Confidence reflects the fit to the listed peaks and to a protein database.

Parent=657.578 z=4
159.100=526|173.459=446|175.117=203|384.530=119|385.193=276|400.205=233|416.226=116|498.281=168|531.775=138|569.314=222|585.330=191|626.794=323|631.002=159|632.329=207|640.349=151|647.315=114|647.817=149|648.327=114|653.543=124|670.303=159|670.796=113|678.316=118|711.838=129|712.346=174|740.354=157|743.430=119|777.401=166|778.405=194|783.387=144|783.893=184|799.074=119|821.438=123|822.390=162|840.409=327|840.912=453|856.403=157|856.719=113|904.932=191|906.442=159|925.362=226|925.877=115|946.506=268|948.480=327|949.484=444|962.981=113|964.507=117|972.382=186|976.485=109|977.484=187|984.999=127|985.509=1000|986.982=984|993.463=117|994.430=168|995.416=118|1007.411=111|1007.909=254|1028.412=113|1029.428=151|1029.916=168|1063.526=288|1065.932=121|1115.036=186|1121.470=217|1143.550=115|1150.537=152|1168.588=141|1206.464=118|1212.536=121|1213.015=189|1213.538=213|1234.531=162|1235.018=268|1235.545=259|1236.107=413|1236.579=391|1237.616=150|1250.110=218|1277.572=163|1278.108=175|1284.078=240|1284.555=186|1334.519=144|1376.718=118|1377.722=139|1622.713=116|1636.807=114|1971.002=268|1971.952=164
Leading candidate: NYQRIEQNLISTASSGTNPHGSPR (high, 90%)
Modified residues: none
Molecular formula: C109H175N37O39
Calculated monoisotopic mass: 2626.2848 Da
Explained intensity: 25%
Backbone bonds with an ion: 10 of 23
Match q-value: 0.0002
Protein: Serine/threonine-protein kinase ULK2 (Ulk2, Q9QY01)
Position in protein: 409-432
Taxon: Mus musculus
Neutral mass: 2626.283 Da
Ion assignments:
z1: 159.100
y1: 175.117
z4: 400.205
y4: 416.226
z13^2: 626.794
z14^2: 670.303
z16^2: 783.387
z16^2 M+1: 783.893
c6: 821.438
z17^2: 840.409
z17^2 M+1: 840.912
z9: 906.442
c7-1: 948.480
c7: 949.484
z10: 993.463
c8: 1063.526
c20^2: 1115.036
c21^2: 1143.550
c11: 1376.718
c11 M+1: 1377.722

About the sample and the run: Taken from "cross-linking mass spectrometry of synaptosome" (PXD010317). Sample from Mus musculus. Conditions of this sample: run type: fraction series; strain: C57BL/6; material: hippocampus; extract: synaptosome fraction; treatment: DSSO cross-linking; fraction: SCX fraction 19. The proteins had been digested by trypsin. Mass spectrometer LTQ Orbitrap Elite, fragmentation ETD.